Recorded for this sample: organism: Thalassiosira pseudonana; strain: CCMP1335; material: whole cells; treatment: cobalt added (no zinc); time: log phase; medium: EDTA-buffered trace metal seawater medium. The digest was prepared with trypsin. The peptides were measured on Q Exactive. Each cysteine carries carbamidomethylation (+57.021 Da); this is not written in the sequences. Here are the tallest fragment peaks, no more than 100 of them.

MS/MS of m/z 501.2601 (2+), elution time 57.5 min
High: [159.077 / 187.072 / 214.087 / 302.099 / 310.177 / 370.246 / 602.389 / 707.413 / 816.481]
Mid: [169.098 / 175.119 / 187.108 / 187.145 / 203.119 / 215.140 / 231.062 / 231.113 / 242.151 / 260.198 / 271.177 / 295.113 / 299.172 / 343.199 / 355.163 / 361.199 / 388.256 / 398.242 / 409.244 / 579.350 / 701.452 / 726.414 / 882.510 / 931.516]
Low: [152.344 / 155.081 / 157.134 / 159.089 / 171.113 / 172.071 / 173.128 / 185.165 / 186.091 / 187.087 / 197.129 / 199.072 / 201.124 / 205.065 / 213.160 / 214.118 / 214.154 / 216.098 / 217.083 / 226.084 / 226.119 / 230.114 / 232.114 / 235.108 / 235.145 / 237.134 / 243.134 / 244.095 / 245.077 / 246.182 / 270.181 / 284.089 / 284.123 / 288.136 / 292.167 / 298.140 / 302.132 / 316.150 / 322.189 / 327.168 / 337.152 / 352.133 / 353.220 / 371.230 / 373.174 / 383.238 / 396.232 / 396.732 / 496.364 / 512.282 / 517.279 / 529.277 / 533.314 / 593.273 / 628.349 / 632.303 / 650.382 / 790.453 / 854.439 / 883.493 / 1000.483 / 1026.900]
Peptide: FM[+15.9949]GAGLVYK
How sure: 90%
Precursor mass error: +0.5 ppm
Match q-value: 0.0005
Protein match: Receptor expression-enhancing protein (THAPSDRAFT_33242, B8BYM4)
Residues: 110-118
Precursor neutral mass: 1000.506 Da
Stretches of unproven order: G5-L6, Y8-K9
Labelled peaks:
b2-CH4SO 231.11
b3-CH4SO 288.14
y2-H2O 292.17
b2 295.11
y2 310.18
b3 352.13
y3 409.24
b6-CH4SO 529.28
y5 579.35
b6 593.27
b7-CH4SO 628.35
y6 650.38
y7 707.41
y8 854.44